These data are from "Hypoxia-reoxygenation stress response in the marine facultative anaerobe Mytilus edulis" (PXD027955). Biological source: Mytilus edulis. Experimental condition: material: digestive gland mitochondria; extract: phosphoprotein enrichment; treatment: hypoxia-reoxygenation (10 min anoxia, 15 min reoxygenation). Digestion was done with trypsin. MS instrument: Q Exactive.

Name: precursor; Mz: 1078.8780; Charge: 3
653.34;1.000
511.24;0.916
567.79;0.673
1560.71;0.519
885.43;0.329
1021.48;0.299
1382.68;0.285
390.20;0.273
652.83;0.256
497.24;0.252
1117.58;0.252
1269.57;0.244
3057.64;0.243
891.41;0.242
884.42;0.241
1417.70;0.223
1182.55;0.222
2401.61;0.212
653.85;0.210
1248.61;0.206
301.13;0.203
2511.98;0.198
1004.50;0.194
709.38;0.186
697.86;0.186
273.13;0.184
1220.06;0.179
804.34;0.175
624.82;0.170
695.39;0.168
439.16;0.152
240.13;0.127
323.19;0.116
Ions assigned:
390.20 → y3
891.41 → y7
1004.50 → y8
1560.71 → y13
301.13 → b2
884.42 → b7
1021.48 → b8
511.24 → b8++
567.79 → b9++
652.83 → b11++
709.38 → b12++
273.13 → a2
Match: HYLDQLNHILGILGSPSQEDLDC[+57.0215]IINEK
Chance of being right: 0.90
Precursor mass error: +2.9 ppm | Explained intensity: 45% | Bonds covered: 10 of 27 | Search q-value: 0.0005 | Precursor neutral mass: 3233.612 Da | Stretches of unproven order: H1-Y2, L3-N7, L10-G11, L13-S15, P16-D20, D22-I25, N26-K28